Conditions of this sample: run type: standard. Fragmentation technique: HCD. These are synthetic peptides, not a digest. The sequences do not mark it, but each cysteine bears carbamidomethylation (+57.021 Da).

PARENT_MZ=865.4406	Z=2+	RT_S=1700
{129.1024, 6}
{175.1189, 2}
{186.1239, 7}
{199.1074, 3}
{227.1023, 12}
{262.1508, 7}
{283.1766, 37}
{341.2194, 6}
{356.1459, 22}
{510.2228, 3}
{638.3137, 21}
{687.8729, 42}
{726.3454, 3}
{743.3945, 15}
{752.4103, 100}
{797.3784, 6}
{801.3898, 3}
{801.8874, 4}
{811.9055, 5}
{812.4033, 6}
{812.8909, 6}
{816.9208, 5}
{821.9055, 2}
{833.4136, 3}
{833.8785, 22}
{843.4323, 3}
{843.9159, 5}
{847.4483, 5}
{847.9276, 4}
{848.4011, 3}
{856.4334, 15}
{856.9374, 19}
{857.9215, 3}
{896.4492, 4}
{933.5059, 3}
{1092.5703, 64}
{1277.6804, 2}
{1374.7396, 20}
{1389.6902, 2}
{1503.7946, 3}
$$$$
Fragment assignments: 175.12 = y1; 262.15 = y2; 726.35 = y6; 797.38 = y7; 896.45 = y8; 1092.57 = y10; 1277.68 = y12; 1374.74 = y13; 687.87 = y13²⁺; 1503.79 = y14; 816.92 = y15²⁺; 227.10 = b2; 356.15 = b3; 510.22 = b5; 638.31 = b6; 933.51 = b9; 743.39 = y14-H2O²⁺; 199.11 = a2; 856.43 = precursor-H2O²⁺; 856.94 = precursor-NH3²⁺; 186.12 = int(GK); 283.18 = int(PGK)
Top candidate: PEEPGKPVVATFSESR, probability 0.99
Precursor mass error: -0.9 ppm; Explained intensity: 63%; Precursor neutral mass: 1728.867 Da